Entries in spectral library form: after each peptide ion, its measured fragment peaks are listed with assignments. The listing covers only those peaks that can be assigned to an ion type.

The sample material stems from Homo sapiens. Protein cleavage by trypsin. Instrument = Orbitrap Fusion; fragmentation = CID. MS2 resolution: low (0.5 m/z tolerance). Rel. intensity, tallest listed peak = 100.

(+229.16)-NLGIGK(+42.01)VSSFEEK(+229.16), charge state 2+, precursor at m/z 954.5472
BEGIN PEAKS
    376.20;24 y1
    505.33;21 y2
    514.06;28 b3
    627.11;22 b4
    684.24;15 b5
    781.24;23 y4
    854.38;44 b6
    868.32;18 y5
    935.36;18 b7-18
    936.35;100 b7-17
    945.82;47 parent-18(2+)
    1054.50;20 y7
    1281.59;37 y9
END PEAKS
Confidence: 0.99

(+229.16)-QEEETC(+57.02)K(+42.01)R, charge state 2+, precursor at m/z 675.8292
BEGIN PEAKS
    328.26;11 y2-17
    358.27;24 b1
    487.29;49 b2
    488.10;8 b2 13C
    505.14;12 y3
    588.91;25 b7(2+)
    606.21;55 y4
    616.34;44 b3
    666.70;100 parent-18(2+)
    717.36;13 y5-18 or a4
    735.33;39 y5
    745.35;57 b4
    846.43;35 b5
    864.44;49 y6
    993.52;47 y7
    1006.41;28 b6
END PEAKS
Confidence: 0.99

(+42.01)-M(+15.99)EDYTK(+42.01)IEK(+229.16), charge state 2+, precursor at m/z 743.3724
BEGIN PEAKS
    376.19;37 y1
    377.07;11 y1 13C
    505.22;100 y2
    597.17;9 b4
    618.32;61 y3
    648.92;27 y8(2+)
    698.15;15 b5
    734.34;50 parent-18(2+)
    788.42;9 y4
    850.21;34 b6-18
    868.26;16 b6
    889.50;13 y5
    981.41;61 b7
END PEAKS
Confidence: 0.99